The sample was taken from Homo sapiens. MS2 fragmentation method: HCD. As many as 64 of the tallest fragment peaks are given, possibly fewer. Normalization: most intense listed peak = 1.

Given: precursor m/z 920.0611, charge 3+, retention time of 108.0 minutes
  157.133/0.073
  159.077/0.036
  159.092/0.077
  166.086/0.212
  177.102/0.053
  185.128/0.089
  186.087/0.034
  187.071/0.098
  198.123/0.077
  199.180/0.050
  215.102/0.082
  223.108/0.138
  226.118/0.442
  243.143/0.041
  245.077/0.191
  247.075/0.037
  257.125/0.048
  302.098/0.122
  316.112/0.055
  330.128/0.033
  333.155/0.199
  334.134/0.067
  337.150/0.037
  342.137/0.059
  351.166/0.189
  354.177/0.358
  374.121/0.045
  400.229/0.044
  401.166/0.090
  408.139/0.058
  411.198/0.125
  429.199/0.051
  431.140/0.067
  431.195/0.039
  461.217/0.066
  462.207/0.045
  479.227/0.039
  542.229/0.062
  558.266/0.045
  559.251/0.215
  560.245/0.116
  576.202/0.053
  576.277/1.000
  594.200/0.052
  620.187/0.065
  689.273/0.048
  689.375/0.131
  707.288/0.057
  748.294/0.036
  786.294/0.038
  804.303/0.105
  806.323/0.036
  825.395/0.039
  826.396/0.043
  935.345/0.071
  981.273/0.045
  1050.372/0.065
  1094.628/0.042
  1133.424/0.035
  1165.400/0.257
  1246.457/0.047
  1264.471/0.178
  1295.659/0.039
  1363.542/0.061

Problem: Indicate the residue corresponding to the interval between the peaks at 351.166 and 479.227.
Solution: The two peaks differ by 128.061; this matches glutamine (Q), residue mass 128.059.

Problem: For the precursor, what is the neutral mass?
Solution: 2757.161 Da, from (m/z − 1.00728) × 3.

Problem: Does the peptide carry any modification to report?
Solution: No modification to report.

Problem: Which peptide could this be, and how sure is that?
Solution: ALMDEEDMDDVVDADEYLIPQQGF, confident, 99%

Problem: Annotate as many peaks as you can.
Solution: 157.133 [a2], 159.077 [internal-DA-CO], 166.086 [y1], 185.128 [b2], 186.087 [internal-QG], 187.071 [internal-DA], 198.123 [internal-PQ-CO], 215.102 [internal-DV], 223.108 [y2], 226.118 [internal-PQ], 245.077 [internal-DE], 247.075 [internal-MD], 257.125 [internal-QQ], 302.098 [internal-DAD], 316.112 [internal-ADE], 330.128 [internal-DDV], 333.155 [y3-H2O], 351.166 [y3], 354.177 [internal-PQQ], 374.121 [internal-DEE], 401.166 [internal-VDAD], 408.139 [internal-DEY], 411.198 [internal-PQQG], 429.199 [internal-DDVV], 431.140 [internal-DADE], 431.195 [b4], 461.217 [y4-H2O], 479.227 [y4], 542.229 [b5-H2O], 559.251 [y5-NH3], 576.277 [y5], 689.273 [b6], 786.294 [b7-H2O], 804.303 [b7], 935.345 [b8], 1050.372 [b9], 1165.400 [b10], 1246.457 [b11-H2O], 1264.471 [b11], 1363.542 [b12]

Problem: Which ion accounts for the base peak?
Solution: The peak at m/z 576.277 is y5: the last 5 residues (PQQGF), charge 1+.

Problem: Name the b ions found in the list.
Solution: b2, b4, b6, b7, b8, b9, b10, b11 and b12.

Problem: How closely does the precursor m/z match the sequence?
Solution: Referenced to the computed m/z of 920.0631, the error is -2.1 ppm.